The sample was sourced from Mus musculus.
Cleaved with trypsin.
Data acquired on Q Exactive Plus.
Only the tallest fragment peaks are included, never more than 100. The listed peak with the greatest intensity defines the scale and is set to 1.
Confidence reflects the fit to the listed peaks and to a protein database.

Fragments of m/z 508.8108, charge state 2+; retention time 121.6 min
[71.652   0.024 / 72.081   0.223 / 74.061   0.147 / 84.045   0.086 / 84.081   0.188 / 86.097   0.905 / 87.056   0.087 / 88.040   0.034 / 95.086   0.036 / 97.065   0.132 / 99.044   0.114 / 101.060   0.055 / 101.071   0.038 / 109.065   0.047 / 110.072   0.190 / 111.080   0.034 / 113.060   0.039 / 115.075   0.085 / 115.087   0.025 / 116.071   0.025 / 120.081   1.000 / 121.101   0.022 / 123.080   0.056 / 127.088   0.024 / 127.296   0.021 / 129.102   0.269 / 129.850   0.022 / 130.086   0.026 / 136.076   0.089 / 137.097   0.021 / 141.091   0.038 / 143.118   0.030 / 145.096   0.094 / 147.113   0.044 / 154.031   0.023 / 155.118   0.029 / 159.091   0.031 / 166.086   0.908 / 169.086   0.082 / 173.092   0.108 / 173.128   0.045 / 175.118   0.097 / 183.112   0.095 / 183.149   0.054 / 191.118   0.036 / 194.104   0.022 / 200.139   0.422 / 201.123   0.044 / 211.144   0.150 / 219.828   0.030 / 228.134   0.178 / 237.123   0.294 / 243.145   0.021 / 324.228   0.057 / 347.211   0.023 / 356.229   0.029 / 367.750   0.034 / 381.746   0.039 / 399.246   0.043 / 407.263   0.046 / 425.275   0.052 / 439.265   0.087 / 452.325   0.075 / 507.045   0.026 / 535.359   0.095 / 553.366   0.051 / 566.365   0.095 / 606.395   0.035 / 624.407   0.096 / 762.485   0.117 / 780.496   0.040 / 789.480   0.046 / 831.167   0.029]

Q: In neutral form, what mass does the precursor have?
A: The calculation (m/z − 1.00728) × 2 returns 1015.607 Da.

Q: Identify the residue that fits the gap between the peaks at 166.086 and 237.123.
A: The observed gap, 71.037, agrees with the residue mass of alanine (A), 71.037.

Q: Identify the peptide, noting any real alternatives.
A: NIKPLLTAF
Est. probability: 95%
Not ruled out: none found

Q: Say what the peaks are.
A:
  166.09 y1+
  237.12 y2+
  789.48 y7+
  228.13 b2+
  356.23 b3+
  566.37 b5+
  780.50 b7+
  762.49 b7-H2O+
  381.75 b7-H2O++
  87.06 a1+
  200.14 a2+
  145.10 int TA-CO
  173.09 int TA
  183.15 int PL-CO
  211.14 int PL
  324.23 int PLL
  425.28 int PLLT
  452.33 int IKPL
  74.06 imm(T)
  84.08 imm(K-NH3)
  86.10 imm(L/I)
  120.08 imm(F)

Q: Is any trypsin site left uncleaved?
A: Zero.